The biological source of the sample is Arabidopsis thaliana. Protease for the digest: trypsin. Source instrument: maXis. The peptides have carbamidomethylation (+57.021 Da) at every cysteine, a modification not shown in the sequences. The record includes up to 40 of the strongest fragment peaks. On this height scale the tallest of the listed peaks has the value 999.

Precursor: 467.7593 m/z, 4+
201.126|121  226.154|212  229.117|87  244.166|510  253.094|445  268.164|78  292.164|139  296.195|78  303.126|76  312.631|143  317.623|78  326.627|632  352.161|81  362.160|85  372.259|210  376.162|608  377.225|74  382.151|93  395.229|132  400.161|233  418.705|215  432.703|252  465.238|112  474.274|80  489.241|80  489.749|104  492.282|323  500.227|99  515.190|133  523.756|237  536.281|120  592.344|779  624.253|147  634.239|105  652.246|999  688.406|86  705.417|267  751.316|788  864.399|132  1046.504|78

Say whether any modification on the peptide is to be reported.
Yep: deamidation on N4.

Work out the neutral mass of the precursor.
1867.008 Da, i.e. (m/z − 1.00728) × 4.

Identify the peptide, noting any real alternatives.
{"DHFN[Deamidated]HVILSVLGYKPK": "98%"}

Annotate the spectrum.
{"y2": 244.17, "y3": 372.26, "y4^2": 268.16, "y5": 592.34, "y6": 705.42, "b2": 253.09, "b3": 400.16, "b4": 515.19, "b5": 652.25, "b5^2": 326.63, "b6": 751.32, "b6^2": 376.16, "b7": 864.40, "b7^2": 432.70, "b8^2": 489.24, "y2-18": 226.15, "y6-17": 688.41, "b3-18": 382.15, "b5-18": 634.24, "b5-18^2": 317.62, "b9-18": 1046.50, "b9-18^2": 523.76, "a5": 624.25, "internal YK": 292.16, "internal N[Deamidated]HV": 352.16}

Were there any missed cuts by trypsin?
None were missed.

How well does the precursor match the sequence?
With a calculated m/z of 467.7571, the error comes to +4.7 ppm.

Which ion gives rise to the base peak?
It is b5 at m/z 652.246: the first 5 residues (DHFNH), charge 1+.

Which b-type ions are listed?
b2, b3, b4, b5, b6, b7 and b8.